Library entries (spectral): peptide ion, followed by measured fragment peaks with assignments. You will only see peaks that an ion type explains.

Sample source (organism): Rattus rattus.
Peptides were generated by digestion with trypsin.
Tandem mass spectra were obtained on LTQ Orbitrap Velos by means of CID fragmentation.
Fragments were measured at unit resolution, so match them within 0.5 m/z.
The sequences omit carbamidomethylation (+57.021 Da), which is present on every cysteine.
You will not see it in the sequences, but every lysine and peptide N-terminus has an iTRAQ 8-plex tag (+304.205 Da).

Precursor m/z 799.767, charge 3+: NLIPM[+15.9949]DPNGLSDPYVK
406.00 9 y4++
451.40 25 y1
452.40 6 y1 isotope
532.39 9 b2
550.42 10 y2
636.86 10 b9++
645.51 100 b3
646.49 22 b3 isotope
693.60 6 b10++
697.64 8 y10++
713.52 8 y3
736.90 4 b11++
810.59 43 y4
811.61 14 y4 isotope
828.39 4 y12++
877.27 65 y13++
889.67 4 b5
925.60 18 y5
926.55 9 y5 isotope
974.30 17 b15++
1004.58 11 b6
1005.64 4 b6 isotope
1012.64 22 y6
1013.62 9 y6 isotope
Match confidence: confident

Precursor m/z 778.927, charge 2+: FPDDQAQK
424.35 20 a1
451.38 14 y1
452.32 73 b1
453.30 8 b1 isotope
544.38 3 y7-H2O++
562.38 4 y2-NH3
579.41 3 y2
650.48 5 y3
664.38 15 b3
665.38 3 b3 isotope
893.60 17 y5
894.61 5 y5 isotope
907.54 3 b5
978.58 4 b6
979.66 2 b6 isotope
1008.68 3 y6
1087.59 3 y7-H2O
1105.62 100 y7
Match confidence: confident

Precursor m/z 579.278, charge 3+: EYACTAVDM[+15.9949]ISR
175.06 5 y1
262.18 18 y2
368.75 8 y6++
375.28 12 y3
434.30 9 b1
454.96 9 y8++
491.83 100 b6-H2O++
500.91 21 b6++
522.17 18 y4
523.31 3 y4 isotope
550.32 27 b7++
597.31 18 b2
598.49 4 b2 isotope
637.32 80 y5
638.32 18 y5 isotope
668.39 32 b3
669.34 5 b3 isotope
681.46 24 b9++
736.42 89 y6
737.60 45 y6 isotope
772.58 10 b11-H2O++
781.55 48 b11++
807.44 21 y7
808.48 5 y7 isotope
828.43 12 b4
829.54 3 b4 isotope
908.56 13 y8
909.54 3 y8 isotope
911.45 9 b5-H2O
929.54 9 b5
1000.50 30 b6
1001.48 8 b6 isotope
1099.63 9 b7
Match confidence: confident